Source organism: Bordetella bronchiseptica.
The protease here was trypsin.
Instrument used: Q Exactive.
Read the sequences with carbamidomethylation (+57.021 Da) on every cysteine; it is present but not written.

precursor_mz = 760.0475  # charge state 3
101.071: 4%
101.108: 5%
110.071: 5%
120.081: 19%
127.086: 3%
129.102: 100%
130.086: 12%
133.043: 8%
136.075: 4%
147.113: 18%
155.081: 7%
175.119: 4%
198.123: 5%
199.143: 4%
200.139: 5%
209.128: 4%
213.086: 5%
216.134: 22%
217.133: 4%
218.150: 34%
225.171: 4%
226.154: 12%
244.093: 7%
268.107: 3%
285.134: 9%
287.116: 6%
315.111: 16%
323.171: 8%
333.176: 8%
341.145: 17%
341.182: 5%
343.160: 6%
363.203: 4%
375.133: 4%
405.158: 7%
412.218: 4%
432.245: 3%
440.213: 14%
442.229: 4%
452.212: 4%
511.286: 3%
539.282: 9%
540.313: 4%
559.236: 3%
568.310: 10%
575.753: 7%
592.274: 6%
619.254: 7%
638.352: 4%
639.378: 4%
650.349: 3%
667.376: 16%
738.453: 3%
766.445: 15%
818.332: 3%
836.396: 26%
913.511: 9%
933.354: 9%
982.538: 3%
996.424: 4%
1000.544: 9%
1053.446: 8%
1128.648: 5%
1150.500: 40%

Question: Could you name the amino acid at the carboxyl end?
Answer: Lysine (K).

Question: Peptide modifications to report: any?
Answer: No.

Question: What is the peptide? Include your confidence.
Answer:
#1 KPDQVVVFSKPGCPFCVDAK (prob. 0.99)

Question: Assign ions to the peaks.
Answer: 129.102 (y1-H2O), 1150.500 (y10), 218.150 (y2), 836.396 (y7), 216.134 (SK internal), 120.081 (imm F), 147.113 (y1), 341.145 (PDQ internal), 315.111 (PGC internal), 667.376 (b6), 766.445 (b7), 440.213 (PDQV internal), 130.086 (y1-NH3), 226.154 (b2), 568.310 (b5), 913.511 (b8), 539.282 (PDQVV internal), 1000.544 (b9), 333.176 (y3), 1053.446 (y9), 133.043 (imm C(cam)), 323.171 (b3-H2O), 244.093 (DQ internal), 405.158 (CPF internal), 575.753 (y10^2), 619.254 (PFCVD internal), 155.081 (PG internal), 592.274 (y5), 343.160 (DQV internal), 200.139 (y2-H2O), 341.182 (b3), 198.123 (SK-H2O internal), 213.086 (PD internal), 1128.648 (b10), 101.108 (a1), 209.128 (b2-NH3), 452.212 (b4-NH3), 540.313 (a5), 638.352 (PDQVVV internal), 363.203 (FSK internal), 199.143 (VV internal), 639.378 (a6), 442.229 (DQVV internal), 996.424 (y8), 375.133 (CVD internal), 101.071 (imm Q), 432.245 (y4), 738.453 (a7), 559.236 (PGCPF internal), 982.538 (b9-H2O), 127.086 (PG-CO internal), 650.349 (b6-NH3)